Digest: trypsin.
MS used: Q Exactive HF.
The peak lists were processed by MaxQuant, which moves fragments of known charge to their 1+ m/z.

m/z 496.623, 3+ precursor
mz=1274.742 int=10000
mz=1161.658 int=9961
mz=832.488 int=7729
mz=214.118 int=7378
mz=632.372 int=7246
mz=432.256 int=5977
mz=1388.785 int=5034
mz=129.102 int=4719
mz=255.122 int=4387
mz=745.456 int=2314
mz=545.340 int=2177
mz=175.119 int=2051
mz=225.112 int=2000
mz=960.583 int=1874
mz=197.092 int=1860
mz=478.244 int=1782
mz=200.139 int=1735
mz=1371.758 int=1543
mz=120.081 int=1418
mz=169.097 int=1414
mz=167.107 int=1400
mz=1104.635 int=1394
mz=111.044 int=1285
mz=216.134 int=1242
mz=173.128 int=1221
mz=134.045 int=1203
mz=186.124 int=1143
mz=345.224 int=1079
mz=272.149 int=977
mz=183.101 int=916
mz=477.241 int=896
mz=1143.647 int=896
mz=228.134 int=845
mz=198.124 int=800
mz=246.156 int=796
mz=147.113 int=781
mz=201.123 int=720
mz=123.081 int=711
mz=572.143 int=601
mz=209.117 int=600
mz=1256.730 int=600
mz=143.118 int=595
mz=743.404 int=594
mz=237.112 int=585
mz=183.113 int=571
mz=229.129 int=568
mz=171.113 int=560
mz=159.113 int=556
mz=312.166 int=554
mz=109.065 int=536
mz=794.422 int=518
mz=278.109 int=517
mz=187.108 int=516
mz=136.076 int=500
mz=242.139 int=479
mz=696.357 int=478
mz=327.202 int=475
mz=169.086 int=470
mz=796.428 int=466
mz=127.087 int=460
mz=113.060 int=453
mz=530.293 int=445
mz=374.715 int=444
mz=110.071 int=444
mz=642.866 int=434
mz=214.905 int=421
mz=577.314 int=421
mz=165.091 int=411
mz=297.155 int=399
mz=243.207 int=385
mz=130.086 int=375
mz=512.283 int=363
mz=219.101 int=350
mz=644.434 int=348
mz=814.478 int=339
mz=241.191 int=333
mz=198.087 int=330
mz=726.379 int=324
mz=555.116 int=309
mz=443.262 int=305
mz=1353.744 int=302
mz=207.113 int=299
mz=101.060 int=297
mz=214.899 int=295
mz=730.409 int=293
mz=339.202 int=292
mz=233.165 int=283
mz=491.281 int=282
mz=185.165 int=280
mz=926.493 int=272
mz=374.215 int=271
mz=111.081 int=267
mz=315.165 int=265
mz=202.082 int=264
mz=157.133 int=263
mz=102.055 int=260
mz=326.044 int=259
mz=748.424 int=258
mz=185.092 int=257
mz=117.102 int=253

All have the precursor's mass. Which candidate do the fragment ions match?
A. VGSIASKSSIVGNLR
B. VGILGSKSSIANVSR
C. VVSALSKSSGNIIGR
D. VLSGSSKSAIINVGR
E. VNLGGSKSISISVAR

E, namely VNLGGSKSISISVAR. b and y ions matched: 3 for A, 2 for B, 5 for C, 3 for D and 16 for E.

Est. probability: 0.99
Labelled peaks: 143.12 internal LG-28; 159.11 internal SV-28; 169.10 internal SV-18; 171.11 internal LG; 173.13 internal SI-28; 175.12 y1; 183.11 internal SI-18; 186.12 a2; 187.11 internal SV; 197.09 b2-17; 198.12 internal SK-18; 200.14 internal NL-28; 201.12 internal SI; 202.08 internal GGS; 214.12 b2; 216.13 internal SK; 228.13 internal NL; 229.13 y2-17; 246.16 y2; 315.17 internal LGGS; 327.20 b3; 345.22 y3; 432.26 y4; 545.34 y5; 632.37 y6; 726.38 b8-17; 743.40 b8; 745.46 y7; 814.48 y8-18; 832.49 y8; 926.49 b10-17; 960.58 y9; 1104.64 y11; 1161.66 y12; 1256.73 y13-18; 1274.74 y13; 1371.76 y14-17; 1388.79 y14